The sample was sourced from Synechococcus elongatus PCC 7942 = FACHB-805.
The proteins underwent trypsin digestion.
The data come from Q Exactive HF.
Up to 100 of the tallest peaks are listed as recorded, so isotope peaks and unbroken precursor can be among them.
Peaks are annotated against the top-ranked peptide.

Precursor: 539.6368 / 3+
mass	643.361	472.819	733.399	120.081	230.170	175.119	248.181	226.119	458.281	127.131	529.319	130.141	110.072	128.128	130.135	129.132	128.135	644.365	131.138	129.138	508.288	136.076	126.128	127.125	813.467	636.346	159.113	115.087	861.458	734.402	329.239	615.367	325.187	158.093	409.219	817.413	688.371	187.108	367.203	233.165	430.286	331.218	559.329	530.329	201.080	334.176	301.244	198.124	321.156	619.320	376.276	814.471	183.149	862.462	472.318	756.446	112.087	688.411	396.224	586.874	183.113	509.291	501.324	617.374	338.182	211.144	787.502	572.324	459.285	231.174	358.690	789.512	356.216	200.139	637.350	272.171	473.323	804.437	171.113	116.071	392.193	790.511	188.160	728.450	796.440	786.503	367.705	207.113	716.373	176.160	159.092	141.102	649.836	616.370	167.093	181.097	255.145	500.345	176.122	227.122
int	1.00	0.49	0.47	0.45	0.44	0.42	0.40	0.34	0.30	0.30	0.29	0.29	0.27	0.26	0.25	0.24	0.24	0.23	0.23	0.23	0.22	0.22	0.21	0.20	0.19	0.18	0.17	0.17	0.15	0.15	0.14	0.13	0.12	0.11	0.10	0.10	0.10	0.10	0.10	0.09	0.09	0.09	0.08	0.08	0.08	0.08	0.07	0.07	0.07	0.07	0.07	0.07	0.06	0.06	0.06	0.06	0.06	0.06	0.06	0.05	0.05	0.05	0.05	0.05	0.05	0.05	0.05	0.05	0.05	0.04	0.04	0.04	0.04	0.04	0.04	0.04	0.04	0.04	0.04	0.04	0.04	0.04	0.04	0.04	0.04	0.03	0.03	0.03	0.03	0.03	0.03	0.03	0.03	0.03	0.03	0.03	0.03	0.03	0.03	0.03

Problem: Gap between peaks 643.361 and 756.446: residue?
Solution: The observed gap, 113.085, agrees with the residue mass of leucine or isoleucine (L/I), 113.084.

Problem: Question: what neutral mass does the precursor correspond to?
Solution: By the relation M = (m/z − 1.00728) × 3, M is 1615.889 Da.

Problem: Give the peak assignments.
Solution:
imm(R-17) 112.087
reporter ion 126.128
reporter ion 127.125
reporter ion 127.131
reporter ion 128.128
reporter ion 128.135
reporter ion 129.132
reporter ion 129.138
reporter ion 130.135
reporter ion 130.141
reporter ion 131.138
imm(Y) 136.076
y(1)-17 158.093
int(IG) 171.113
y(1) 175.119
y(1)+i 176.122
int(PQ-28) 198.124
int(PQ) 226.119
int(PQ)+i 227.122
intact tag 230.170
intact tag+i 231.174
a(1) 301.244
y(2)-17 321.156
int(PQV) 325.187
b(1) 329.239
int(VAY) 334.176
y(2) 338.182
y(6)-17^2 358.690
y(6)^2 367.203
y(6)^2+i 367.705
y(3)-17 392.193
int(APQV) 396.224
y(3) 409.219
a(2) 430.286
b(2) 458.281
b(2)+i 459.285
a(3) 501.324
y(4) 508.288
y(4)+i 509.291
b(3) 529.319
a(4) 615.367
a(4)+i 616.370
y(5)-17 619.320
y(5) 636.346
y(5)+i 637.350
b(4) 643.361
b(4)+i 644.365
y(6)-17 716.373
a(5) 728.450
y(6) 733.399
y(6)+i 734.402
b(5) 756.446
b(6)-17 796.440
y(7) 804.437
b(6) 813.467
b(6)+i 814.471
y(8) 861.458
y(8)+i 862.462

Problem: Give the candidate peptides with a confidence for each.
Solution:
* [TMT6plex]-VEANIGAPQVAYR (99%)

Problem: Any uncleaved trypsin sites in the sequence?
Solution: Missed sites: 0.

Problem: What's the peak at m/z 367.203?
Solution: m/z 367.203: y(6)^2, the last 6 residues (PQVAYR), charge 2+.

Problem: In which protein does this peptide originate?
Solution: Elongation factor G (fusA, Q31PV4), residues 471 to 483.